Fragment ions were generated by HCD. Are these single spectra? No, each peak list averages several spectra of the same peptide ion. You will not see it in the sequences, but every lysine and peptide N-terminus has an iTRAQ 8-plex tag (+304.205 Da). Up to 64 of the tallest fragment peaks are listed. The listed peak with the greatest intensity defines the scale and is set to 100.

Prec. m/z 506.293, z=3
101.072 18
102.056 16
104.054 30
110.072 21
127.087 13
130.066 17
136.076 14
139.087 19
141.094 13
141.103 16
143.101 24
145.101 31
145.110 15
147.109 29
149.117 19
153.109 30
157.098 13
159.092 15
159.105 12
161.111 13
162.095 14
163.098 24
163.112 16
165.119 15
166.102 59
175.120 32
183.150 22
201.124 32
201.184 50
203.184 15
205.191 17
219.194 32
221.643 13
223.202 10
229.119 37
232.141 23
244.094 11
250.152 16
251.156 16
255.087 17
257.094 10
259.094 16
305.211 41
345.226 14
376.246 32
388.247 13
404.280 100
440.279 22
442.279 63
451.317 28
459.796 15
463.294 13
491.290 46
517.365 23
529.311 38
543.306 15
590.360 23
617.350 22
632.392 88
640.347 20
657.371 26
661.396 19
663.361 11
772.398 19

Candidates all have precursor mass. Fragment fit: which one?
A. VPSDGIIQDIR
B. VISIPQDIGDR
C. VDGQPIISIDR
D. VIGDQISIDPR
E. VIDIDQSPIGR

The answer is E.

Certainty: very high
Peak assignments: 175.120 (y1), 232.141 (y2), 345.226 (y3), 442.279 (y4), 221.643 (y4^2), 529.311 (y5), 657.371 (y6), 772.398 (y7), 404.280 (b1), 517.365 (b2), 632.392 (b3), 640.347 (y6-NH3), 101.072 (Q immonium), 305.211 (intact tag)